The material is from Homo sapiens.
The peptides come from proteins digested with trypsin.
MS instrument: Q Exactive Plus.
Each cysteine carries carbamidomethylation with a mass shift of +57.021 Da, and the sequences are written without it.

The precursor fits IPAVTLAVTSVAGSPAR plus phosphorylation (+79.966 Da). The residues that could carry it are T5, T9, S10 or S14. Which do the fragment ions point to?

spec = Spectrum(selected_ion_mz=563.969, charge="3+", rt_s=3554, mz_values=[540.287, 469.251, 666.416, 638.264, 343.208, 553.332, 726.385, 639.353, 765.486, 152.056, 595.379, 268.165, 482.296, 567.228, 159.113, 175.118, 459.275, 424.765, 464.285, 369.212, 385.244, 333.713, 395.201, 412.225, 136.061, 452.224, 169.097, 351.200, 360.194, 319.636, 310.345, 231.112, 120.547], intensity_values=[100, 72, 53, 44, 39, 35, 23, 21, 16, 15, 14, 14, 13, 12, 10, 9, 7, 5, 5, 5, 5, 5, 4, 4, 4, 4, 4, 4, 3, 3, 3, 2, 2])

A modification at S14 accounts for y6++ at 319.636, y5 at 567.228 and y6 at 638.264, whereas one at S10 does not. Fits S14, not T9: y6++ at 319.636, y5 at 567.228 and y6 at 638.264. With the modification on S14 there is a fit to y6 at 638.264, b7 at 666.416 and b8 at 765.486; with it on T5 there is not. S14 is the modified position, so the peptide reads IPAVTLAVTSVAGS(+79.97)PAR.

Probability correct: 99%
Annotated peaks: 175.118 (y1) | 343.208 (y3) | 567.228 (y5) | 638.264 (y6) | 319.636 (y6++) | 482.296 (b5) | 595.379 (b6) | 666.416 (b7) | 765.486 (b8) | 412.225 (y4-H3PO4) | 469.251 (y5-H3PO4) | 540.287 (y6-H3PO4) | 639.353 (y7-H3PO4) | 726.385 (y8-H3PO4) | 464.285 (b5-H2O) | 169.097 (internal PA) | 268.165 (internal PAV) | 369.212 (internal PAVT) | 385.244 (internal AVTL) | 553.332 (internal PAVTLA)